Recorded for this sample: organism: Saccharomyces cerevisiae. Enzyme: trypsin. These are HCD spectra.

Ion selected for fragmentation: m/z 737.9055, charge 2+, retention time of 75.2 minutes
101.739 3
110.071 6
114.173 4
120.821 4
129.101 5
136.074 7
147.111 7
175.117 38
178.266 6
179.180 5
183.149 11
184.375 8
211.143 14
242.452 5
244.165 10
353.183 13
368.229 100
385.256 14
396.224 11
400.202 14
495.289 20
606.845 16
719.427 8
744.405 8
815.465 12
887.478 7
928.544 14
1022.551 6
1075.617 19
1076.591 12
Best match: VYHFIATQTLGPK (confidence 0.99)
Molecular formula: C70H107N17O18; Theoretical neutral mass: 1473.7980 Da; Backbone bonds with an ion: 6 of 12; Observed mass: 1473.796 Da; Residues whose order the peaks leave open: V1-Y2, A6-G11
Interpreted peaks: 110.071 imm(H) | 129.101 y1-18 | 136.074 imm(Y) | 147.111 y1 | 244.165 y2 | 400.202 b3 | 606.845 y11^2 | 815.465 y8 | 928.544 y9 | 1075.617 y10